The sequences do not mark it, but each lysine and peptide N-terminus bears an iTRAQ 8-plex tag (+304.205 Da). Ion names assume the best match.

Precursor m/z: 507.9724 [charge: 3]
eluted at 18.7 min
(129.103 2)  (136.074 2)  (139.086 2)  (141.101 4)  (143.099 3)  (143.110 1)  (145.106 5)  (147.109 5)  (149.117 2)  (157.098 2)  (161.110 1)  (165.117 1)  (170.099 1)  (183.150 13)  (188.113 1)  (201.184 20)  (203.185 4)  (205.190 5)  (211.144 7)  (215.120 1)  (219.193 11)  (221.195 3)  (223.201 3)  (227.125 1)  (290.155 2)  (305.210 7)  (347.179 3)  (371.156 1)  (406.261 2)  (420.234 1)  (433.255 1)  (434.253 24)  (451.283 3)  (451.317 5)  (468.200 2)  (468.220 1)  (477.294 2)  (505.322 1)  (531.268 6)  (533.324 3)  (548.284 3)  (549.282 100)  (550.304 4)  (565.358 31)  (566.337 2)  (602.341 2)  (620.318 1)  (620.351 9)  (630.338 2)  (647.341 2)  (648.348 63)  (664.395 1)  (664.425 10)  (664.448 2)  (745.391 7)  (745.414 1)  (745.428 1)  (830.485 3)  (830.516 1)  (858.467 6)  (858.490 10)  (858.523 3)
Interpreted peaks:
  549.282 b2
  648.348 b3
  565.358 y3
  434.253 b1
  183.150 int PL-CO
  858.490 b5
  664.425 y4
  620.351 a3
  305.210 cleaved tag
  211.144 int PL
  531.268 b2-H2O
  451.317 y1
  830.485 a5
  406.261 a1
  129.103 int VG-CO
  630.338 b3-H2O
  157.098 int VG
Putative peptide: EDVPLVGGK
Confidence: 99%
Modifications: only the fixed ones
Calculated mass: 1520.9024 Da
Precursor mass error: -4.6 ppm
Bonds covered: 6 of 8
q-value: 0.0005
Source protein: Phosphoenolpyruvate synthase (TEU_06000, A0A097QTV2)
Protein's organism: Thermococcus eurythermalis
Precursor neutral mass: 1520.895 Da

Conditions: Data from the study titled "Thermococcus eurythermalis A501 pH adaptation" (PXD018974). The sample comes from Thermococcus eurythermalis. Sample details: strain: A501; material: cells; medium: Thermococcales rich medium; time: mid-exponential phase; mixed conditions: pH 4, pH 7 (control), pH 9; genome: CP008887-CP008888. Protease for the digest: trypsin. For these measurements the instrument was TripleTOF 5600.